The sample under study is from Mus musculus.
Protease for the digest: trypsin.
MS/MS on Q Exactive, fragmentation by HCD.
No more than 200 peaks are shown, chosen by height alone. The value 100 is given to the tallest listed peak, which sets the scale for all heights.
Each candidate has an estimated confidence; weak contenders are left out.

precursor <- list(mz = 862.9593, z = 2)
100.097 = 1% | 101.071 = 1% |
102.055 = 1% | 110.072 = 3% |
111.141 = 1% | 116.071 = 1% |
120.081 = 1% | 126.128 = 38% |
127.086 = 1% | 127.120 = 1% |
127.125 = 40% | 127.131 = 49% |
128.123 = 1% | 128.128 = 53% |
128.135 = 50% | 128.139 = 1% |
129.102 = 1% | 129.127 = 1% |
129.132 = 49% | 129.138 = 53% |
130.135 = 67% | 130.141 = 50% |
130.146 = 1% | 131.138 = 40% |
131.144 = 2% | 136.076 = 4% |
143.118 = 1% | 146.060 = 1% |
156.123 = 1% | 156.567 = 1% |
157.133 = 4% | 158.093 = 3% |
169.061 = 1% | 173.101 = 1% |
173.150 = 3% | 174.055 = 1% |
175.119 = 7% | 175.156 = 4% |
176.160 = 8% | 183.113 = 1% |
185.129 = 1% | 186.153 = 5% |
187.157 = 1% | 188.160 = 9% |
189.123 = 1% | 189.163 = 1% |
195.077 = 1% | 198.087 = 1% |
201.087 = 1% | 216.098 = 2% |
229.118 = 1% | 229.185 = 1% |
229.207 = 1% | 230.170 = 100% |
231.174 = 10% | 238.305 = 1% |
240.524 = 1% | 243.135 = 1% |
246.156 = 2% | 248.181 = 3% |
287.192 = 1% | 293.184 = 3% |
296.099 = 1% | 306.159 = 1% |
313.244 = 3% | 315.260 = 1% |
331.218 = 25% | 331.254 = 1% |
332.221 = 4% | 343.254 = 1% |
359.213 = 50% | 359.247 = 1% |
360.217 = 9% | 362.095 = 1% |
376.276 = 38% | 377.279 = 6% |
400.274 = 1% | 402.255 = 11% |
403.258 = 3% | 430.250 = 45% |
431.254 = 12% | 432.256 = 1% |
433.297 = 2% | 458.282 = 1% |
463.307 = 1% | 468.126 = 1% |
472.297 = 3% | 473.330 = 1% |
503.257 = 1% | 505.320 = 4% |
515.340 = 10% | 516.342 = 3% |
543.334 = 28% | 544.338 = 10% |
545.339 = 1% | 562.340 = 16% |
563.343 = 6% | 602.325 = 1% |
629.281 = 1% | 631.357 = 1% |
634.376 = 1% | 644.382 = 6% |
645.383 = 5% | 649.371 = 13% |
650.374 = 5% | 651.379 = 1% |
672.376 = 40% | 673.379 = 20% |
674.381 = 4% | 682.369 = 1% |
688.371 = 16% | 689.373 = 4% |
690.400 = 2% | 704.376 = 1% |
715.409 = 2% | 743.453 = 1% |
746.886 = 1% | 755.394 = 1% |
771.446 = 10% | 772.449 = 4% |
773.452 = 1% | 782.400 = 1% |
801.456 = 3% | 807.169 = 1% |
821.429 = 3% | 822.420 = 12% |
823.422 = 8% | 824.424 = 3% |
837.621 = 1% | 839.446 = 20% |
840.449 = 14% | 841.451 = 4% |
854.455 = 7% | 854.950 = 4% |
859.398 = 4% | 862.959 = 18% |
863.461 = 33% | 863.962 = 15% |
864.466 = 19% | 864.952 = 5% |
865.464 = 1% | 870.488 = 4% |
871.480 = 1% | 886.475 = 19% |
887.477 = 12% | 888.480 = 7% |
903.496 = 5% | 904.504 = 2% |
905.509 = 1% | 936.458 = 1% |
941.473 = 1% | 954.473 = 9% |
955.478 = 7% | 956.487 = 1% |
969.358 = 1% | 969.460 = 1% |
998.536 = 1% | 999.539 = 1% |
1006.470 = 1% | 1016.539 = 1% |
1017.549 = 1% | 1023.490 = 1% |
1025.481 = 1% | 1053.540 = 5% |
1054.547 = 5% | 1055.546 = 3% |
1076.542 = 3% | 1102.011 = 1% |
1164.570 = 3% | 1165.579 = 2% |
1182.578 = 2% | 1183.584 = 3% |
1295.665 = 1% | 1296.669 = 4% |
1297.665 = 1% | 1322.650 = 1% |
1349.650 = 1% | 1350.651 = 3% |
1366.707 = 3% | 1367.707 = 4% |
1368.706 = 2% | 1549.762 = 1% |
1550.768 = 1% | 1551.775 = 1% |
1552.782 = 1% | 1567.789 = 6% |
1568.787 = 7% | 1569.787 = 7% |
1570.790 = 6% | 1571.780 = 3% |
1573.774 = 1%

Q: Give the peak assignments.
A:
m/z 376.28: y1
m/z 505.32: y2
m/z 562.34: y3
m/z 649.37: y4
m/z 839.45: y5
m/z 954.47: y6
m/z 1053.54: y7
m/z 1182.58: y8
m/z 1295.67: y9
m/z 1366.71: y10
m/z 359.21: b1
m/z 430.25: b2
m/z 543.33: b3
m/z 672.38: b4
m/z 771.45: b5
m/z 886.48: b6
m/z 1076.54: b7
m/z 1349.65: b10
m/z 359.25: y1-NH3
m/z 631.36: y4-H2O
m/z 821.43: y5-H2O
m/z 822.42: y5-NH3
m/z 936.46: y6-H2O
m/z 1164.57: y8-H2O
m/z 331.22: a1
m/z 402.26: a2
m/z 515.34: a3
m/z 644.38: a4
m/z 743.45: a5
m/z 862.96: precursor++
m/z 157.13: int(AL-CO)
m/z 185.13: int(AL)
m/z 229.12: int(EV)
m/z 243.14: int(LE)
m/z 102.06: imm. E
m/z 230.17: whole tag
m/z 126.13: tag reporter
m/z 127.12: tag reporter
m/z 127.13: tag reporter
m/z 127.13: tag reporter
m/z 128.12: tag reporter
m/z 128.13: tag reporter
m/z 128.14: tag reporter
m/z 128.14: tag reporter
m/z 129.13: tag reporter
m/z 129.13: tag reporter
m/z 129.14: tag reporter
m/z 130.14: tag reporter
m/z 130.14: tag reporter
m/z 130.15: tag reporter
m/z 131.14: tag reporter
m/z 131.14: tag reporter
m/z 231.17: whole tag 13C
m/z 332.22: a1 13C
m/z 360.22: b1 13C
m/z 377.28: y1 13C
m/z 403.26: a2 13C
m/z 431.25: b2 13C
m/z 432.26: b2 13C2
m/z 516.34: a3 13C
m/z 544.34: b3 13C
m/z 545.34: b3 13C2
m/z 563.34: y3 13C
m/z 645.38: a4 13C
m/z 650.37: y4 13C
m/z 651.38: y4 13C2
m/z 673.38: b4 13C
m/z 674.38: b4 13C2
m/z 772.45: b5 13C
m/z 773.45: b5 13C2
m/z 823.42: y5-NH3 13C
m/z 824.42: y5-NH3 13C2
m/z 840.45: y5 13C
m/z 841.45: y5 13C2
m/z 863.46: precursor++ 13C
m/z 863.96: precursor++ 13C2
m/z 864.47: precursor++ 13C3
m/z 887.48: b6 13C
m/z 888.48: b6 13C2
m/z 955.48: y6 13C
m/z 956.49: y6 13C2
m/z 1054.55: y7 13C
m/z 1055.55: y7 13C2
m/z 1165.58: y8-H2O 13C
m/z 1183.58: y8 13C
m/z 1367.71: y10 13C
m/z 1368.71: y10 13C2

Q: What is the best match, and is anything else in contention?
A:
  (tmt)-EALEVDW(kyn)SGEK(tmt) 0.90

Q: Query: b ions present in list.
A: b1, b2, b3, b4, b5, b6, b7 and b10.

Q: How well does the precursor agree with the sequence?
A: The m/z should be 862.9590 in theory, so the error is +0.4 ppm.

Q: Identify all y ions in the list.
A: y1, y2, y3, y4, y5, y6, y7, y8, y9 and y10.